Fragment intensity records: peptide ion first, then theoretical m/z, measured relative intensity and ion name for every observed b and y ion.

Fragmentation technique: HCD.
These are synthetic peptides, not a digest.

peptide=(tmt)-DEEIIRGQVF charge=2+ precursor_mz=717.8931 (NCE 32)
166.09 Th, 10 y1
265.15 Th, 11 y2
345.20 Th, 36 b1
474.24 Th, 19 b2
493.28 Th, 54 b6²⁺
521.79 Th, 13 b7²⁺
585.82 Th, 67 b8²⁺
603.28 Th, 54 b3
606.34 Th, 11 y5
635.35 Th, 57 b9²⁺
716.37 Th, 100 b4
719.42 Th, 17 y6
829.45 Th, 65 b5
832.50 Th, 35 y7
961.55 Th, 33 y8
985.55 Th, 3 b6
1042.57 Th, 10 b7
1090.59 Th, 65 y9
1170.63 Th, 8 b8

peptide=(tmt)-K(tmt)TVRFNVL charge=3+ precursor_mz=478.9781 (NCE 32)
132.10 Th, 100 y1
231.17 Th, 25 y2
294.22 Th, 55 b1²⁺
344.74 Th, 35 b2²⁺
394.28 Th, 70 b3²⁺
472.33 Th, 20 b4²⁺
545.86 Th, 10 b5²⁺
602.88 Th, 95 b6²⁺
652.42 Th, 30 b7²⁺
747.45 Th, 20 y6
848.50 Th, 35 y7

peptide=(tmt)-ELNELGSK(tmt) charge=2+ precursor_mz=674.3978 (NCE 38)
359.21 Th, 100 b1
376.28 Th, 35 y1
463.31 Th, 22 y2
472.30 Th, 33 b2
520.33 Th, 64 y3
586.34 Th, 30 b3
633.41 Th, 40 y4
715.38 Th, 50 b4
762.46 Th, 13 y5
828.47 Th, 21 b5
876.50 Th, 21 y6
885.49 Th, 11 b6
972.52 Th, 7 b7
989.58 Th, 20 y7

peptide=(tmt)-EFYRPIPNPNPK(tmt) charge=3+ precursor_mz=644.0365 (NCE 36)
237.17 Th, 5 y2²⁺
294.19 Th, 2 y3²⁺
342.72 Th, 12 y4²⁺
359.21 Th, 15 b1
376.28 Th, 18 y1
413.23 Th, 13 b4²⁺
448.26 Th, 5 y6²⁺
473.33 Th, 100 y2
504.81 Th, 11 y7²⁺
506.28 Th, 17 b2
518.29 Th, 9 b6²⁺
553.33 Th, 2 y8²⁺
566.82 Th, 4 b7²⁺
587.37 Th, 11 y3
623.84 Th, 29 b8²⁺
631.38 Th, 2 y9²⁺
669.34 Th, 10 b3
672.37 Th, 8 b9²⁺
684.42 Th, 51 y4
712.91 Th, 8 y10²⁺
729.39 Th, 27 b10²⁺
777.92 Th, 5 b11²⁺
786.45 Th, 19 y11²⁺
798.47 Th, 8 y5
825.45 Th, 6 b4
895.52 Th, 24 y6
922.50 Th, 2 b5
1008.60 Th, 4 y7
1035.58 Th, 7 b6
1105.66 Th, 8 y8
1246.68 Th, 17 b8
1457.77 Th, 13 b10

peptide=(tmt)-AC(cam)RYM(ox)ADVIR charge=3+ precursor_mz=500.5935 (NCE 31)
175.12 Th, 100 y1
309.17 Th, 25 b3²⁺
387.27 Th, 75 y3
502.30 Th, 25 y4
557.25 Th, 88 b7²⁺
573.34 Th, 38 y5
606.79 Th, 62 b8²⁺
663.33 Th, 38 b9²⁺